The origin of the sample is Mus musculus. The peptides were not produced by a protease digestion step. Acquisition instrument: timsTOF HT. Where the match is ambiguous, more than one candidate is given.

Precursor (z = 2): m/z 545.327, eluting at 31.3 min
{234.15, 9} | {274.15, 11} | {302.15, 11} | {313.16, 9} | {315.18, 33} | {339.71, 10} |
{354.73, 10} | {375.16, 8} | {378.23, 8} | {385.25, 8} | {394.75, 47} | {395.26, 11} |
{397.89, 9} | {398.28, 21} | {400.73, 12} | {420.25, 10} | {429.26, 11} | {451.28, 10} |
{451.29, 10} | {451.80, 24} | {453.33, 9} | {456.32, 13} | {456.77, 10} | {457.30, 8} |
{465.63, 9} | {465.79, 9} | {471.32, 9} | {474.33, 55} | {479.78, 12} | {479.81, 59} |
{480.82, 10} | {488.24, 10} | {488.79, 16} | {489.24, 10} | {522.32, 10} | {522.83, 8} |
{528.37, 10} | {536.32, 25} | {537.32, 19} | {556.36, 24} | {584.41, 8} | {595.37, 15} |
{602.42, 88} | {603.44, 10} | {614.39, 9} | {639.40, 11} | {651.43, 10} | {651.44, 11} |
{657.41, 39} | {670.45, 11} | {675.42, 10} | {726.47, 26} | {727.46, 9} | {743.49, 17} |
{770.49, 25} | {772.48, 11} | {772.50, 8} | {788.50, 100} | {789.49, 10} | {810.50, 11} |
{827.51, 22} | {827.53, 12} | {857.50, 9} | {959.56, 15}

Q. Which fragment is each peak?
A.
  474.33 y4
  602.42 y5
  788.50 y6
  394.75 y6²⁺
  451.29 y7²⁺
  479.81 y8²⁺
  302.15 b3
  857.50 b7
  429.26 b7²⁺
  479.78 b8²⁺
  456.32 y4-H2O
  457.30 y4-NH3
  584.41 y5-H2O
  770.49 y6-H2O
  420.25 b7-H2O²⁺
  274.15 a3
  536.32 precursor-H2O²⁺
  315.18 int WK

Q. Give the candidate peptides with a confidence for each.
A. MGIWKKLTL (very strong)

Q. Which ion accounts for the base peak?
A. That peak, m/z 788.50, is y6: the last 6 residues (WKKLTL), charge 1+.

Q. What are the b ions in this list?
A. b3, b7 and b8.

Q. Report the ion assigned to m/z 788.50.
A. The signal at m/z 788.50 corresponds to y6, namely the last 6 residues (WKKLTL), charge 1+.